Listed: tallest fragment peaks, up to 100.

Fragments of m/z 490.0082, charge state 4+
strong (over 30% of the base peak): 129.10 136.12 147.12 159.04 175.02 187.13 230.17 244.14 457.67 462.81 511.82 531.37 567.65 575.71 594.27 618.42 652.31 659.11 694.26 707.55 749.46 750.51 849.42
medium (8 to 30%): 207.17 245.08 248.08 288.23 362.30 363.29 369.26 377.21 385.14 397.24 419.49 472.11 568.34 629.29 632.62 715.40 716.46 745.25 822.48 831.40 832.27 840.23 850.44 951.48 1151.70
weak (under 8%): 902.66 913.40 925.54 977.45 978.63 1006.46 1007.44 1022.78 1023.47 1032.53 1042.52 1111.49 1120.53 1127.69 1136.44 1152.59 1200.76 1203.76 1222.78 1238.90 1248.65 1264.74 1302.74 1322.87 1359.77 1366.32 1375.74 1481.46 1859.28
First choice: SQQLHVLEAEKYNEIR (high, 99%)
Mods: none | Formula: C85H137N25O28 | Calculated monoisotopic mass: 1956.0065 Da | Precursor mass error: -1.4 ppm | Share of listed intensity explained: 23% | Bonds covered: 10 of 15
Annotation: imm(Y) at 136.12, y1 at 175.02, y2 at 288.23, y8++ at 511.82, y4 at 531.37, b10++ at 568.34, b5 at 594.27, b11++ or y10++ at 632.62, y5 at 694.26, y6 at 822.48, y7 at 951.48, b9 at 1006.46, y9 at 1151.70, y9 13C at 1152.59, y10 at 1264.74

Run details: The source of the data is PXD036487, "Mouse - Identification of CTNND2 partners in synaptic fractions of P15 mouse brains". Sample from Mus musculus. Brain subcellular fractionation gave CHAPS-solubilised synaptic membranes; co-IP used anti-CTNND2 or IgG cross-linked to protein G magnetic beads; on-bead trypsin/LysC digestion; C18 StageTip desalting; LC-MS/MS on an Orbitrap Fusion. Sample conditions: strain: Swiss; material: brain synaptic membrane fraction; time: postnatal day 15. Enzyme used for proteolysis: trypsin. MS instrument: Orbitrap Fusion | fragmentation: HCD. Fragment tolerance: 0.5 m/z.